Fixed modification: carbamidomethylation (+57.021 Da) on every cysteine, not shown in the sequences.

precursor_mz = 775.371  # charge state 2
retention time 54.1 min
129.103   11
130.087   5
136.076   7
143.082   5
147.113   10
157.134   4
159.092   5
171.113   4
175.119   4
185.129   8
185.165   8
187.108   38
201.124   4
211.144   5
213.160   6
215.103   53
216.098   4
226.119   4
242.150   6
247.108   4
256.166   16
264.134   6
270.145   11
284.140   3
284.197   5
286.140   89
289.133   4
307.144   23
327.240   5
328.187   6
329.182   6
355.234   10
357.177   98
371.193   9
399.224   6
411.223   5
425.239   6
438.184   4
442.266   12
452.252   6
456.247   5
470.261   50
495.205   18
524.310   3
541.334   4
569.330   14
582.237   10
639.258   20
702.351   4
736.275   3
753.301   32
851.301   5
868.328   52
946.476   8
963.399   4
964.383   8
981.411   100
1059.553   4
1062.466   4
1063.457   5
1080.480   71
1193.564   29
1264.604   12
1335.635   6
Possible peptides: {"DVAALVIDNGSGMCK": "75%", "DVAAIVIDNGSGMCK": "20%"}
The sequence fits with Ile and with Leu.
Measured neutral mass: 1548.727 Da
Labelled peaks (first sequence): y9 = 981.411, b4 = 357.177, b3 = 286.140, y10 = 1080.480, b2 = 215.103, y8 = 868.328, b5 = 470.261, a2 = 187.108, y7 = 753.301, y11 = 1193.564, y2 = 307.144, y6 = 639.258, y4 = 495.205, internal AAL = 256.166, b6 = 569.330, y12 = 1264.604, a5 = 442.266, y1-H2O = 129.103, y1 = 147.113, y5 = 582.237, internal VAAL = 355.234, y9-NH3 = 964.383, internal AL = 185.129, internal LV-CO = 185.165, a4 = 329.182, internal LV = 213.160, internal VAA = 242.150, b5-H2O = 452.252, y13 = 1335.635, internal VID = 328.187, internal ALV = 284.197, y10-NH3 = 1063.457, internal AA = 143.082, y1-NH3 = 130.087, y8-NH3 = 851.301, y3 = 438.184, internal VA = 171.113, y9-H2O = 963.399, a6 = 541.334, y10-H2O = 1062.466, y2-H2O = 289.133, internal AL-CO = 157.134, y7-NH3 = 736.275

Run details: Cleaved with trypsin. The mass spectrometer used for acquisition was Q Exactive HF.